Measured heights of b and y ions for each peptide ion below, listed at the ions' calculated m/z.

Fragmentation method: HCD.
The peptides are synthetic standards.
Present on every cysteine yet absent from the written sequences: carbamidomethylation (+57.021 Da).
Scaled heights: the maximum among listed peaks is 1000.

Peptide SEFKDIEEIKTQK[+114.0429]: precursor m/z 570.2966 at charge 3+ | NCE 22
[217.082,480] [b2]
[261.156,570] [y1]
[366.224,140] [y5^2]
[425.203,290] [b7^2]
[489.724,190] [b8^2]
[490.262,180] [y3]
[495.267,110] [y7^2]
[546.266,90] [b9^2]
[618.357,510] [y4]
[660.838,160] [b11^2]
[673.370,110] [y10^2]
[720.356,270] [b6]
[724.867,700] [b12^2]
[731.441,300] [y5]
[746.904,1000] [y11^2]
[849.399,460] [b7]
[860.484,270] [y6]
[978.441,540] [b8]
[1091.526,210] [b9]

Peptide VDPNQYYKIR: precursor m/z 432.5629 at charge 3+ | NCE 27
[175.119,50] [y1]
[215.103,190] [b2]
[288.203,40] [y2]
[416.298,50] [y3]
[435.745,30] [y6^2]
[492.767,160] [y7^2]
[541.293,1000] [y8^2]
[579.361,80] [y4]
[598.807,150] [y9^2]
[742.425,110] [y5]
[870.483,110] [y6]
[984.526,80] [y7]

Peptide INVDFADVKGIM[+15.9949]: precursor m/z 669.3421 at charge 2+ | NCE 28
[166.053,170] [y1]
[228.134,1000] [b2]
[279.137,10] [y2]
[327.203,170] [b3]
[336.159,30] [y3]
[442.230,140] [b4]
[448.731,20] [y8^2]
[464.254,220] [y4]
[555.779,30] [y10^2]
[563.322,170] [y5]
[589.298,60] [b5]
[612.800,30] [y11^2]
[660.335,70] [b6]
[678.349,260] [y6]
[749.386,390] [y7]
[775.362,30] [b7]
[874.430,10] [b8]
[896.455,340] [y8]
[1011.482,620] [y9]
[1059.547,30] [b10]
[1110.550,420] [y10]
[1172.631,50] [b11]
[1224.593,70] [y11]

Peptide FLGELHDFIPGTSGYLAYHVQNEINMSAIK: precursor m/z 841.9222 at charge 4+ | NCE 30
[147.113,130] [y1]
[260.197,130] [y2]
[261.160,87] [b2]
[418.266,43] [y4]
[447.224,43] [b4]
[663.349,174] [y6]
[692.356,87] [y12^2]
[765.048,522] [y21^3]
[773.888,130] [y13^2]
[776.433,87] [y7]
[809.406,217] [y14^2]
[812.394,348] [b7]
[865.948,217] [y15^2]
[947.480,130] [y16^2]
[959.462,826] [b8]
[975.991,130] [y17^2]
[1016.503,391] [y27^3]
[1019.519,522] [y9]
[1072.546,1000] [b9]
[1073.525,565] [b29^3]
[1098.541,348] [y20^2]
[1147.068,435] [y21^2]
[1147.578,913] [y10]
[1246.646,261] [y11]
[1383.705,87] [y12]

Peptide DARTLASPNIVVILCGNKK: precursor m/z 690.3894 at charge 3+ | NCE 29
[147.113,115] [y1]
[360.197,38] [y6^2]
[406.717,77] [b8^2]
[416.739,154] [y7^2]
[446.272,115] [y4]
[463.738,346] [b9^2]
[466.273,231] [y8^2]
[515.807,231] [y9^2]
[520.280,808] [b10^2]
[569.814,500] [b11^2]
[572.350,38] [y10^2]
[606.303,385] [y5]
[619.349,231] [b12^2]
[628.341,192] [b6]
[677.897,115] [y12^2]
[715.373,615] [b7]
[719.387,577] [y6]
[832.471,692] [y7]
[926.469,1000] [b9]
[931.539,961] [y8]
[1030.608,423] [y9]
[1039.553,385] [b10]
[1138.621,154] [b11]
[1143.692,38] [y10]
[1237.690,77] [b12]

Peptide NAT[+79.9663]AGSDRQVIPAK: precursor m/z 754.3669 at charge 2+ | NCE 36
[147.113,270] [y1]
[186.087,80] [b2]
[218.150,230] [y2]
[315.203,1000] [y3]
[367.101,30] [b3]
[428.287,70] [y4]
[491.193,40] [b9^2]
[571.320,30] [y11^2]
[697.345,30] [y13^2]
[811.515,30] [y7]
[1070.595,100] [y10]
[1080.447,30] [b10]
[1141.632,90] [y11]
[1193.531,30] [b11]

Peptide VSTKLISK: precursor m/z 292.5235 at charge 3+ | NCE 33
[147.113,390] [y1]
[187.108,30] [b2]
[234.145,1000] [y2]
[294.708,30] [y5^2]
[345.231,60] [y6^2]
[347.229,340] [y3]
[388.747,20] [y7^2]
[460.313,390] [y4]
[588.408,200] [y5]
[689.456,30] [y6]

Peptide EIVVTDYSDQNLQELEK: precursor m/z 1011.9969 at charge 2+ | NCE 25
[147.113,110] [y1]
[243.134,680] [b2]
[276.155,160] [y2]
[342.202,1000] [b3]
[389.239,200] [y3]
[441.271,320] [b4]
[518.282,280] [y4]
[542.318,120] [b5]
[646.341,240] [y5]
[657.345,110] [b6]
[683.828,30] [y11^2]
[741.341,20] [y12^2]
[759.425,100] [y6]
[791.865,90] [y13^2]
[820.409,90] [b7]
[841.399,110] [y14^2]
[873.468,150] [y7]
[890.934,80] [y15^2]
[907.441,40] [b8]
[1001.526,120] [y8]
[1022.468,20] [b9]
[1116.553,220] [y9]
[1150.526,20] [b10]
[1203.585,520] [y10]
[1264.569,30] [b11]
[1366.649,300] [y11]
[1377.653,40] [b12]
[1481.675,350] [y12]
[1505.712,20] [b13]
[1582.723,610] [y13]
[1634.754,20] [b14]
[1681.792,210] [y14]
[1780.860,40] [y15]

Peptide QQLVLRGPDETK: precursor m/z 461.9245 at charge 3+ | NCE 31
[147.113,280] [y1]
[248.160,570] [y2]
[257.124,40] [b2]
[295.145,20] [y5^2]
[370.208,10] [b3]
[377.203,110] [y3]
[401.706,190] [y7^2]
[458.248,1000] [y8^2]
[469.277,20] [b4]
[492.230,20] [y4]
[507.783,840] [y9^2]
[564.325,870] [y10^2]
[589.283,40] [y5]
[619.330,110] [b11^2]
[628.354,50] [y11^2]
[646.304,120] [y6]
[802.405,30] [y7]
[915.489,70] [y8]
[1014.558,20] [y9]

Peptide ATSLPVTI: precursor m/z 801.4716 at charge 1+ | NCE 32
[173.092,60] [b2]
[233.150,470] [y2]
[260.124,100] [b3]
[332.218,50] [y3]
[373.208,50] [b4]
[429.271,1000] [y4]
[470.261,50] [b5]
[542.355,60] [y5]
[569.329,30] [b6]

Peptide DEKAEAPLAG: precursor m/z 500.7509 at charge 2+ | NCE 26
[147.076,550] [y2]
[245.077,40] [b2]
[260.160,20] [y3]
[322.648,20] [b6^2]
[357.213,160] [y4]
[371.174,1000] [b7^2]
[373.172,10] [b3]
[427.716,170] [b8^2]
[428.250,40] [y5]
[444.209,40] [b4]
[463.235,140] [b9^2]
[573.251,80] [b5]
[644.289,590] [b6]
[741.341,60] [b7]
[756.425,30] [y8]
[854.425,740] [b8]

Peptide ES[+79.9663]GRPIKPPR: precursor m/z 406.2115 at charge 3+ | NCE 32
[175.119,260] [y1]
[185.116,260] [y3^2]
[249.163,20] [y4^2]
[272.172,230] [y2]
[354.232,40] [y6^2]
[369.224,1000] [y3]
[460.793,60] [y8^2]
[497.319,140] [y4]
[610.404,20] [y5]
[707.456,130] [y6]